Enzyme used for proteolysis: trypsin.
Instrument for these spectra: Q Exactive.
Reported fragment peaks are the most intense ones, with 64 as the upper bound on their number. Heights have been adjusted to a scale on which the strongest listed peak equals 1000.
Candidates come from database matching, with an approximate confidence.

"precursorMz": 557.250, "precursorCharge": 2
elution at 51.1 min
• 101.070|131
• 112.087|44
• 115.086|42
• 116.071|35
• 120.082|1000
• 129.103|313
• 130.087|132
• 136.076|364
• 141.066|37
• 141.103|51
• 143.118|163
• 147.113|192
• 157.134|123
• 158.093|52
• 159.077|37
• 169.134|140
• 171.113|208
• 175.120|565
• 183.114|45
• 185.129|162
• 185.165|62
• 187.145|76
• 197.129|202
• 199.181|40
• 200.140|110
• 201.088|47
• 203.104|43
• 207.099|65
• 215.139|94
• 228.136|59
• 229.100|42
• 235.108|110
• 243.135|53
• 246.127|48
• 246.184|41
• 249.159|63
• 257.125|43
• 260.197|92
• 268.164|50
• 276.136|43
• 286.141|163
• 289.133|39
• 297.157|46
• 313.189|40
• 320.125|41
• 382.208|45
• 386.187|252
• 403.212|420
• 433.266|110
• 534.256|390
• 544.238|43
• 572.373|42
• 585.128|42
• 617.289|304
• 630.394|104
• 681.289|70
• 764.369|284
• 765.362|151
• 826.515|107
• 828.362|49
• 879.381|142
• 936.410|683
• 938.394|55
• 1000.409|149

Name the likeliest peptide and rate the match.
LGDFM[Oxidation]MPMR (prob. 98%)

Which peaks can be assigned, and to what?
120.082 is imm F; 936.410 is y8-CH4SO; 175.120 is y1; 403.212 is y3; 534.256 is y4; 617.289 is y5-CH4SO; 386.187 is y3-NH3; 171.113 is b2; 143.118 is a2; 286.141 is b3; 1000.409 is y8; 681.289 is y5; 158.093 is y1-NH3; 828.362 is y6; 112.087 is imm R-NH3; 320.125 is internal GDF; 289.133 is y2-NH3

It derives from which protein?
Glutamate--tRNA ligase (gltX, A0AA87NMK8, Treponema medium), residues 462 to 470.